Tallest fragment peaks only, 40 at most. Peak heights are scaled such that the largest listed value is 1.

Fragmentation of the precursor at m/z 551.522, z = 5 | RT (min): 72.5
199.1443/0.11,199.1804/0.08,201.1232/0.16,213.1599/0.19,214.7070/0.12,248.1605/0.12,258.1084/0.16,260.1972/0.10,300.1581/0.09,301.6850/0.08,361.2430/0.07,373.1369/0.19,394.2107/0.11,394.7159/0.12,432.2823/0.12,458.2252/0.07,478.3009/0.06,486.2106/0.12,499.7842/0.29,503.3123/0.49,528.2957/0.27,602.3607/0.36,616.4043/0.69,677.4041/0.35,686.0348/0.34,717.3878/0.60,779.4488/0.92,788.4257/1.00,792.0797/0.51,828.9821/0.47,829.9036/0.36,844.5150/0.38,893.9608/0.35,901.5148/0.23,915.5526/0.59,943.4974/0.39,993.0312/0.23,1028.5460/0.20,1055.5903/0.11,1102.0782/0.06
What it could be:
#1 VVLREAGFLRPVTIFGPIADVAREK | fairly confident, 90%
Formula: C127H209N35O33; Calculated monoisotopic mass: 2752.5752 Da; Matched intensity: 29%; Bond coverage: 7 of 24; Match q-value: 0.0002; From protein: Tight junction protein 1 (Tjp1, P39447); Position in protein: 636-660; Organism: Mus musculus; Observed mass: 2752.574 Da
Annotation:
m/z 199.1443: b2
m/z 300.1581: int IAD
m/z 301.6850: y5^2
m/z 394.7159: y7^2
m/z 499.7842: y9^2
m/z 528.2957: y10^2
m/z 602.3607: y5
m/z 717.3878: y6
m/z 788.4257: y7
m/z 901.5148: y8
m/z 1055.5903: y10
Probably mixed in: GEADILAALTK (2+), giving y2 248.1605, b3 258.1084, y3 361.2430, b4 373.1369, y4 432.2823, y6 616.4043, y8 844.5150, y9 915.5526

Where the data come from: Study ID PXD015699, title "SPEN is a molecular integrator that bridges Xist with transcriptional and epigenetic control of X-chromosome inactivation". Sampled organism(s): Mus musculus. Digestion: trypsin. Fragmentation: HCD; instrument: Q Exactive HF-X.